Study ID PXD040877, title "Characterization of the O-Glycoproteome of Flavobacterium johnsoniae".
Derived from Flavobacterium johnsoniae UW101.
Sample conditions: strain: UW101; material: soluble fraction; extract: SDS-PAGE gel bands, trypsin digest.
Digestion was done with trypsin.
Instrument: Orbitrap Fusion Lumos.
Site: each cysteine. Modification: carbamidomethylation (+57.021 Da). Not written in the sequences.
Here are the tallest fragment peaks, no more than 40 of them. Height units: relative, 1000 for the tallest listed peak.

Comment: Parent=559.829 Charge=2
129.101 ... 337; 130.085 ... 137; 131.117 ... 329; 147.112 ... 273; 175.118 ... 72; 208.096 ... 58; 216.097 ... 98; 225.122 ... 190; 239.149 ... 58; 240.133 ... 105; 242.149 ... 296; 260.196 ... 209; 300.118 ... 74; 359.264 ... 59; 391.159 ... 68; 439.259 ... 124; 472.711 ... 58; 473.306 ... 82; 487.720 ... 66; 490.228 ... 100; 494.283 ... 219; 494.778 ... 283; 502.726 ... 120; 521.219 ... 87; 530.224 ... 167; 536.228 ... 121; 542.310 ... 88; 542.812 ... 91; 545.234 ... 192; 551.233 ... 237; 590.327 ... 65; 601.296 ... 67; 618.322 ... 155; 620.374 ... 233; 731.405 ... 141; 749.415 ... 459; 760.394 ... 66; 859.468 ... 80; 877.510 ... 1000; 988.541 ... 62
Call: LQKEFNVLK [99%]
Modified residues: none
Calculated mass: 1117.6495 Da
Cleavages seen: 7 of 8
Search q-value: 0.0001
Protein: oxoglutarate dehydrogenase (succinyl-transferring) (kgd, A5FKI2)
Taxon: Flavobacterium johnsoniae
Observed mass: 1117.643 Da
Residues whose order the peaks leave open: L1-Q2
Assigned peaks: 147.112 -> y1 | 260.196 -> y2 | 359.264 -> y3 | 473.306 -> y4 | 620.374 -> y5 | 749.415 -> y6 | 877.510 -> y7 | 439.259 -> y7²⁺ | 242.149 -> b2 | 760.394 -> b6 | 859.468 -> b7 | 129.101 -> y1-H2O | 130.085 -> y1-NH3 | 731.405 -> y6-H2O | 988.541 -> y8-NH3 | 494.283 -> y8-H2O²⁺ | 494.778 -> y8-NH3²⁺ | 225.122 -> b2-NH3 | 391.159 -> int EFN | 490.228 -> int EFNV